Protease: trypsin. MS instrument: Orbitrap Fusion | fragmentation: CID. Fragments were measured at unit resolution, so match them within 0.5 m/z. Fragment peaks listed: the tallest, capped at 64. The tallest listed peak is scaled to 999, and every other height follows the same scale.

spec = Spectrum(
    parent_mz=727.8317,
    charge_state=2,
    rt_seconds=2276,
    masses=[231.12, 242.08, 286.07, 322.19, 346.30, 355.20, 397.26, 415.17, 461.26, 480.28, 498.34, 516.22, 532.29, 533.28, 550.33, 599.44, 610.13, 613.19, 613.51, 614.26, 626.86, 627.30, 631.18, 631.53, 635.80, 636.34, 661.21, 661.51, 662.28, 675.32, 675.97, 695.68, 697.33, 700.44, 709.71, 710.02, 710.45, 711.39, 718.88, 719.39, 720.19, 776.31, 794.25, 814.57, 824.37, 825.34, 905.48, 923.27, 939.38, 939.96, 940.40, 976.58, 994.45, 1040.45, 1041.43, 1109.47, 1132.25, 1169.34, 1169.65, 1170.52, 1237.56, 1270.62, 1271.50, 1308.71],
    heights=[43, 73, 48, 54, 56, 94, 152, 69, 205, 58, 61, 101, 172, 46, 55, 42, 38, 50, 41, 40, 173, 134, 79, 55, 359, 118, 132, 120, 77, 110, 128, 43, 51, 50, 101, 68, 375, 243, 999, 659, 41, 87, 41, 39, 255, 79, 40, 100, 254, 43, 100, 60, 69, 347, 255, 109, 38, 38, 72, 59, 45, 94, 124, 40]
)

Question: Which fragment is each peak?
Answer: 346.30 [y3], 461.26 [y4], 532.29 [y5], 661.21 [y6], 824.37 [y7], 939.38 [y8], 1040.45 [y9], 1270.62 [y11], 635.80 [y11^2], 286.07 [b3], 415.17 [b4], 516.22 [b5], 631.18 [b6], 794.25 [b7], 923.27 [b8], 994.45 [b9], 1109.47 [b10], 1237.56 [b11], 626.86 [y11-H2O^2], 397.26 [b4-H2O], 498.34 [b5-H2O], 613.19 [b6-H2O], 776.31 [b7-H2O], 905.48 [b8-H2O], 718.88 [p-H2O^2], 533.28 [y5 M+1], 825.34 [y7 M+1], 1041.43 [y9 M+1]

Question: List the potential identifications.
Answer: LATETDYEADQAK (firm, 99%)

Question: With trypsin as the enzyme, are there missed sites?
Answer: Zero.

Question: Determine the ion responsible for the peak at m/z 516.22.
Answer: m/z: 516.22 | Ion: b5 | Description: the first 5 residues (LATET), charge 1+

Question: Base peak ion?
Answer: m/z 718.88, ion p-H2O^2, the whole peptide after loss of water.